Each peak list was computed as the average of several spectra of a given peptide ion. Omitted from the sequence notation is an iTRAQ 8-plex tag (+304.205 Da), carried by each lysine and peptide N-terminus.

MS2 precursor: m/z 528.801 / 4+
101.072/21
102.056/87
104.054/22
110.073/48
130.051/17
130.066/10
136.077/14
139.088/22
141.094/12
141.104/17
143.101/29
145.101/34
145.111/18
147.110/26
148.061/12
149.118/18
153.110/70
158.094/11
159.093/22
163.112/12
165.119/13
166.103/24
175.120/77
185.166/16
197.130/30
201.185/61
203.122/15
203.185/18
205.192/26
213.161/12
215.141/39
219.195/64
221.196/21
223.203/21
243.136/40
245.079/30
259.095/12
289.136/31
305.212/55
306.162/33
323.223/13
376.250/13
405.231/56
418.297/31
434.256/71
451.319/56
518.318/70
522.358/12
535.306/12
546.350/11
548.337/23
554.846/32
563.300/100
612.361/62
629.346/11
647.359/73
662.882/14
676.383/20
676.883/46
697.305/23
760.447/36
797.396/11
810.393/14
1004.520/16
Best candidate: EELKDELEIVMR
Assignment confidence: near certain
Other candidates: -
Mods: only the fixed ones
Molecular formula: C78[13C]14H158N22[15N]2O29S
Share of listed intensity explained: 55%
From protein: Phospho-2-dehydro-3-deoxyheptonate aldolase, Phe-sensitive (aroG, P0AB91)
Species: Escherichia coli
Peak labels: 175.120 = y1, 306.162 = y2, 405.231 = y3, 203.122 = y3²⁺, 518.318 = y4, 647.359 = y5, 760.447 = y6, 1004.520 = y8, 434.256 = b1, 563.300 = b2, 676.383 = b3, 554.846 = b4²⁺, 612.361 = b5²⁺, 676.883 = b6²⁺, 158.094 = y1-NH3, 289.136 = y2-NH3, 629.346 = y5-H2O, 535.306 = a2, 185.166 = internal IV-CO, 213.161 = internal IV, 215.141 = internal EL-CO, 243.136 = internal EL, 245.079 = internal DE, 548.337 = internal KD, 102.056 = Imm-E, 104.054 = Imm-M, 305.212 = intact tag

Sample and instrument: The sample was obtained from Escherichia coli. Fragmentation type: HCD.